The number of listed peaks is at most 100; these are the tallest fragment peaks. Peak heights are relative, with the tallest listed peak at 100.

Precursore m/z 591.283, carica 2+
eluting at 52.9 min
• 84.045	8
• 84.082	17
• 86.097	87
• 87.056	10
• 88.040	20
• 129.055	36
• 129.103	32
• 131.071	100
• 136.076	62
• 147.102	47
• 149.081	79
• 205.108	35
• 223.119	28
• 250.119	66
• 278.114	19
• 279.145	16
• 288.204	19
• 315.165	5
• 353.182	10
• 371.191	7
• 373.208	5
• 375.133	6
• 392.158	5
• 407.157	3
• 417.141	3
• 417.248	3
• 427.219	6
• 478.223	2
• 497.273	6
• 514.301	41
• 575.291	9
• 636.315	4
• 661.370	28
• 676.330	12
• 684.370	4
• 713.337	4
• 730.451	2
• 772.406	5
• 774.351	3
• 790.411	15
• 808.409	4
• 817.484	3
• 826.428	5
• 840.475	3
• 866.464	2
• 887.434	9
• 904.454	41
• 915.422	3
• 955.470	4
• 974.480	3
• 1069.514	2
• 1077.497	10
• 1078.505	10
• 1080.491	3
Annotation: 86.10: imm. L/I, 250.12: a2, 136.08: imm. Y, 904.45: y7, 514.30: y4, 661.37: y5, 288.20: y2, 278.11: b2, 790.41: y6, 87.06: a1, 887.43: y7-NH3, 84.05: imm. E-H2O, 497.27: y4-NH3, 375.13: b3-NH3, 772.41: y6-H2O, 392.16: b3, 407.16: internal-YNE, 417.25: y3
Proposed sequence: NYNEFPELR [99%]
Mods: none
Theoretical neutral mass: 1180.5513 Da
Share of listed intensity explained: 45%
Bonds covered: 6 of 8
Neutral mass: 1180.551 Da
Stretches of unproven order: N1-Y2, L8-R9

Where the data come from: This one is from Plasmodium falciparum 3D7. The study identifies proteins associated with var virulence gene regulatory elements in Plasmodium falciparum by targeting a tagged, catalytically inactive Cas9 to var promoters or introns, cross-linking, and immunoprecipitating chromatin for label-free proteomics. A non-targeted dCas9 strain served as background control, with replicate immunoprecipitations per strain. Sample conditions: strain: 3D7. The proteins underwent trypsin digestion. Recorded with HCD fragmentation (instrument: Q Exactive HF-X).